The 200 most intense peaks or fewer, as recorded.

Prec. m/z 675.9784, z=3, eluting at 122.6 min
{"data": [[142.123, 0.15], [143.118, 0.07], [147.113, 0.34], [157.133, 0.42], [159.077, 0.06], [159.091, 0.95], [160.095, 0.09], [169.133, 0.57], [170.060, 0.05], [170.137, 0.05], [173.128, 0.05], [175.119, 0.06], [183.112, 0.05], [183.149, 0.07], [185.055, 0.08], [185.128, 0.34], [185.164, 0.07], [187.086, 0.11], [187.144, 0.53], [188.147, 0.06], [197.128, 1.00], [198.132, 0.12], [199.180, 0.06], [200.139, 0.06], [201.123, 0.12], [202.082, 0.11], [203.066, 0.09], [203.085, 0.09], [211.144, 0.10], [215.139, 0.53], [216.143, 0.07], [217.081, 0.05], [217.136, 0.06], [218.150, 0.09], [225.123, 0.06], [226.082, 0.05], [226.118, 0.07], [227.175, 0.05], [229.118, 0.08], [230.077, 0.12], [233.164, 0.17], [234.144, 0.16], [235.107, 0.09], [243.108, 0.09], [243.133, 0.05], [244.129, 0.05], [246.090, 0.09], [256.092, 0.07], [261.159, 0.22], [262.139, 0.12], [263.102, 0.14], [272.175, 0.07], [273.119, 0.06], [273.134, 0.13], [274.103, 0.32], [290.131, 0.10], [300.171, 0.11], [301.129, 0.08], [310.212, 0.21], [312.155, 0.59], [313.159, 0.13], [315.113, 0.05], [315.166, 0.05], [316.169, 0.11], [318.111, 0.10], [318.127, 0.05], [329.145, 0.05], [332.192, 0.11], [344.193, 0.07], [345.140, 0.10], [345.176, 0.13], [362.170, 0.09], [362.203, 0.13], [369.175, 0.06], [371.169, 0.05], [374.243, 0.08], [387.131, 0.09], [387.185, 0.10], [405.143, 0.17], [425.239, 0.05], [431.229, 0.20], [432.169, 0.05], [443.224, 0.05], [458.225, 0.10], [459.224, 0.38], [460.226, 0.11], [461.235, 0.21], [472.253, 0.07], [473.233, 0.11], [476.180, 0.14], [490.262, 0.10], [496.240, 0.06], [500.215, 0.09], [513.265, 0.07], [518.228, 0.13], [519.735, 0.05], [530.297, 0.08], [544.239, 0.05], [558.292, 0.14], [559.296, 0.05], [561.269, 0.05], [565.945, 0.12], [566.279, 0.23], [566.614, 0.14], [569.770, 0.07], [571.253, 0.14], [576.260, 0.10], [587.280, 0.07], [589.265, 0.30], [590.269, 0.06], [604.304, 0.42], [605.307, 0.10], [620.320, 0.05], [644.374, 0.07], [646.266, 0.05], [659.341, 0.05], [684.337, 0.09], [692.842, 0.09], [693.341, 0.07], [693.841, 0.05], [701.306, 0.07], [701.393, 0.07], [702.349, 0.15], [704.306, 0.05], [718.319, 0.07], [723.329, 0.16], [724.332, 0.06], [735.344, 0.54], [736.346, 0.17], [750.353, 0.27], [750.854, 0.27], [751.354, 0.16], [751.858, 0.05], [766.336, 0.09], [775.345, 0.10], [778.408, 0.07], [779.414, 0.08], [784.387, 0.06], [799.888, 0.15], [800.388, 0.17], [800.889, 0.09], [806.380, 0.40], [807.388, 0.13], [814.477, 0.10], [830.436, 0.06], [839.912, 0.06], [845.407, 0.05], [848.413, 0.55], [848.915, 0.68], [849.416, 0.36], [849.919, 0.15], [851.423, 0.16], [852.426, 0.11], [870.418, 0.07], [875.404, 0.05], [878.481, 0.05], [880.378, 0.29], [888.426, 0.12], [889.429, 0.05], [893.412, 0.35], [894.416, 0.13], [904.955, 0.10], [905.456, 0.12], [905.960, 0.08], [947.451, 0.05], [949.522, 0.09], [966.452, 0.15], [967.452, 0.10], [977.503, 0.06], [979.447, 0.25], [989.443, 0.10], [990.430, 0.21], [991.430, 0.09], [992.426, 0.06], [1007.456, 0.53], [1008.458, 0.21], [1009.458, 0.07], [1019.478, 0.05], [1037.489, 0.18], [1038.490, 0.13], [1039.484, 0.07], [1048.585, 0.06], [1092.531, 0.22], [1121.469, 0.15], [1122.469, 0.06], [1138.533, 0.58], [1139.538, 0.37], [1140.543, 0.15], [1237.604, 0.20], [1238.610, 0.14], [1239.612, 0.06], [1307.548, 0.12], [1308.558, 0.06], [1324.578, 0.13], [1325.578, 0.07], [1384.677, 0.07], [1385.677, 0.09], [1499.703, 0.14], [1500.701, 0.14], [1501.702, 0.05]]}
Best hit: LASDAMIWMNSAMNQQSK
Reliability: 99%
Mods: none
Chemical formula: C84H136N24O28S3
Precursor error: +0.8 ppm
Share of listed intensity explained: 33%
Source protein: Heat shock protein 4b (HSPA4, A0A671WZR4)
Residues: 745-762
Species: Sparus aurata
Neutral mass: 2024.913 Da
Order not fixed by the main ion series: L1-A2, S3-D4
Labelled peaks: y(1) at 147.113, a(2) at 157.133, Imm-W at 159.091, Imm-W isotope at 160.095, b(2) at 185.128, y(2) at 234.144, int. ASD-H2O at 256.092, int. NSA at 273.119, int. ASD at 274.103, int. AMI at 316.169, int. DAM at 318.111, y(3)-H2O at 344.193, int. ASDA at 345.140, y(3)-NH3 at 345.176, y(3) at 362.203, b(4)-H2O at 369.175, int. NQQ at 371.169, b(4) at 387.185, int. SDAM at 405.143, int. WMN at 432.169, b(5) at 458.225, y(4)-H2O at 472.253, y(4)-NH3 at 473.233, y(4) at 490.262, a(6) at 561.269, b(6)-H2O at 571.253, y(5)-NH3 at 587.280, b(6) at 589.265, b(6) isotope at 590.269, y(5) at 604.304, y(5) isotope at 605.307, b(7)-H2O at 684.337, b(7) at 702.349, y(6)-NH3 at 718.319, y(6) at 735.344, y(6) isotope at 736.346, y(7) at 806.380, y(7) isotope at 807.388, b(8)-H2O at 870.418, y(8)-H2O at 875.404, b(8) at 888.426, b(8) isotope at 889.429, y(8) at 893.412, y(8) isotope at 894.416, y(9)-H2O at 989.443, y(9)-NH3 at 990.430, y(9)-NH3 isotope at 991.430, y(9)-NH3 2nd isotope at 992.426, y(9) at 1007.456, y(9) isotope at 1008.458, y(9) 2nd isotope at 1009.458, y(10)-NH3 at 1121.469, y(10)-NH3 isotope at 1122.469, y(11)-NH3 at 1307.548, y(11)-NH3 isotope at 1308.558, y(11) at 1324.578, y(11) isotope at 1325.578
Likely interfering peptide: ITLPVDFVTADKFDENAK, charge 3, m/z 675.02; its peaks: b(2) at 215.139, y(2) at 218.150, y(3) at 332.192, y(4) at 461.235, y(5) at 576.260, y(6) at 723.329, y(7) at 851.423, y(8) at 966.452, y(9) at 1037.489, y(10) at 1138.533, y(11) at 1237.604, y(12) at 1384.677, y(13) at 1499.703

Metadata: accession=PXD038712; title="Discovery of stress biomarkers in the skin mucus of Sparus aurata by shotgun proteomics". organism=Sparus aurata. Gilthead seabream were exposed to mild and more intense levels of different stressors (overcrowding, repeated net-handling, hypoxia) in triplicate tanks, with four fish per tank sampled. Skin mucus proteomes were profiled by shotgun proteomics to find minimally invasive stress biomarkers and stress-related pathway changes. Sample conditions: material: skin mucus; treatment: hypoxia. The sample was digested using trypsin. Acquisition instrument: Q Exactive.